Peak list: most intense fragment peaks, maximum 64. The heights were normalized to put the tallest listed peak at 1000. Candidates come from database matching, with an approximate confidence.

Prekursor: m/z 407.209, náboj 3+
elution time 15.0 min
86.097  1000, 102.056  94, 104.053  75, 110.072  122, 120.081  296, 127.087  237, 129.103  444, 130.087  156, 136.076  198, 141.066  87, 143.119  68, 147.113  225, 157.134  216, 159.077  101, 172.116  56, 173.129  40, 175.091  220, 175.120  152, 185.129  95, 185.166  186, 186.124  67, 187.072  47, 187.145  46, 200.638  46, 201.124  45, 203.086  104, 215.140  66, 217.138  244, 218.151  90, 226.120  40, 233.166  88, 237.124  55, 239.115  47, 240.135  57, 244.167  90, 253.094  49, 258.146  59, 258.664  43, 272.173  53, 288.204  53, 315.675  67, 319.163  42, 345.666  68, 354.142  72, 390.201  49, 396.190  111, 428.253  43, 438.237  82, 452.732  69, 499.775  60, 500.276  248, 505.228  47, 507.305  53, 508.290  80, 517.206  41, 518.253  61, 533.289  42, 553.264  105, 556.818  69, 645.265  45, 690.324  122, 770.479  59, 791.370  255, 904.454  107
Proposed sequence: IAMITHDYQK [0.99]
Mods: none
Calculated monoisotopic mass: 1218.6067 Da
Explained intensity: 57%
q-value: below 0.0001
Order not shown by the fragments: I1-A2, Y8-Q9
Annotated peaks:
86.097  1000 (imm. L/I), 102.056  94 (?), 104.053  75 (imm. M), 110.072  122 (imm. H), 120.081  296 (?), 127.087  237 (?), 129.103  444 (y1-H2O+), 130.087  156 (y1-NH3+), 136.076  198 (imm. Y), 141.066  87 (?), 143.119  68 (?), 147.113  225 (y1+), 157.134  216 (a2+), 159.077  101 (?), 172.116  56 (?), 173.129  40 (?), 175.091  220 (int AM-CO), 175.120  152 (?), 185.129  95 (b2+), 185.166  186 (?), 186.124  67 (?), 187.072  47 (?), 187.145  46 (int IT-CO), 200.638  46 (?), 201.124  45 (?), 203.086  104 (int AM), 215.140  66 (int IT), 217.138  244 (?), 218.151  90 (?), 226.120  40 (?), 233.166  88 (?), 237.124  55 (?), 239.115  47 (int TH), 240.135  57 (?), 244.167  90 (?), 253.094  49 (int HD), 258.146  59 (y2-NH3+), 258.664  43 (?), 272.173  53 (?), 288.204  53 (?), 315.675  67 (?), 319.163  42 (?), 345.666  68 (y5++), 354.142  72 (int THD), 390.201  49 (?), 396.190  111 (y6++), 428.253  43 (?), 438.237  82 (y3+), 452.732  69 (y7++), 499.775  60 (?), 500.276  248 (?), 505.228  47 (?), 507.305  53 (?), 508.290  80 (?), 517.206  41 (int THDY), 518.253  61 (y8++), 533.289  42 (?), 553.264  105 (y4+), 556.818  69 (?), 645.265  45 (?), 690.324  122 (y5+), 770.479  59 (?), 791.370  255 (y6+), 904.454  107 (y7+)

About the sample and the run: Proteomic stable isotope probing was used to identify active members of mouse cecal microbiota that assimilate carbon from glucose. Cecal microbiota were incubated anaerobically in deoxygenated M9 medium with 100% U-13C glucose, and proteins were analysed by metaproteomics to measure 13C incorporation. Sample details: organism: mouse cecal microbiota; treatment: 100% U-13C glucose labelling; medium: deoxygenated M9 medium with 0.3 g/L sodium thioglycolate; setting: anaerobic incubation. The protein sample was treated with trypsin for digestion. Recorded with HCD fragmentation (instrument: Orbitrap Fusion Lumos).